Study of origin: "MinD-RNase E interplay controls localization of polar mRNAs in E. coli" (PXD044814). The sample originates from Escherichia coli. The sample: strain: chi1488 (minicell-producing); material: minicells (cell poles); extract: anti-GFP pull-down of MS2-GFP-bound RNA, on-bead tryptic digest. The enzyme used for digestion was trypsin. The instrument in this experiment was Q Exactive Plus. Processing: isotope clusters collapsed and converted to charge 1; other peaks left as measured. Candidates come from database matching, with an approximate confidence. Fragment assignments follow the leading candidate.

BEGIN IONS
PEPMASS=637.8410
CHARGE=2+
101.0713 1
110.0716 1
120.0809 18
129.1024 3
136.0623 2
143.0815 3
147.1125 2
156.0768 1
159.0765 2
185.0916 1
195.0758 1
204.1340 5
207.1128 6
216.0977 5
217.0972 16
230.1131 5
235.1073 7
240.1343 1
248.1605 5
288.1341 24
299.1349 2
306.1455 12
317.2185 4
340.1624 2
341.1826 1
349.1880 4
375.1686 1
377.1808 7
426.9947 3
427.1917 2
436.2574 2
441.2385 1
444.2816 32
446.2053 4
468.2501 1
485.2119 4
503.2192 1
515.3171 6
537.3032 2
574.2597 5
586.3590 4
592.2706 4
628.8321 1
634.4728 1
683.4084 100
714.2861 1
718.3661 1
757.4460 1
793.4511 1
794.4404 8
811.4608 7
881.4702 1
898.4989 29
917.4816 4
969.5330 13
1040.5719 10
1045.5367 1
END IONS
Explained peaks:
y1: 147.1125
y2: 248.1605
y4: 444.2816
y5: 515.3171
y6: 586.3590
y7: 683.4084
y8: 811.4608
y9: 898.4989
y10: 969.5330
y11: 1040.5719
b2: 235.1073
b3: 306.1455
b4: 377.1808
b6: 592.2706
y1-H2O: 129.1024
y8-H2O: 793.4511
y8-NH3: 794.4404
y9-NH3: 881.4702
y9-NH3^2: 441.2385
b2-H2O: 217.0972
b3-H2O: 288.1341
b5-H2O: 446.2053
b6-H2O: 574.2597
a2: 207.1128
a4: 349.1880
prec-H2O^2: 628.8321
int AA: 143.0815
int SA: 159.0765
int SQ: 216.0977
int SAA: 230.1131
int PAA: 240.1343
int PAAPV: 436.2574
int PAAPVT: 537.3032
imm Q: 101.0713
imm F: 120.0809
First choice: FSAASQPAAPVTK (confidence 99%)
Formula: C57H91N15O18
Theoretical neutral mass: 1273.6667 Da
Precursor error: +0.6 ppm
Backbone bonds with an ion: 10 of 12
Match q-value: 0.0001
Protein match: Negative modulator of initiation of replication (seqA, P0AFY8)
Residues whose order the peaks leave open: F1-S2, P10-V11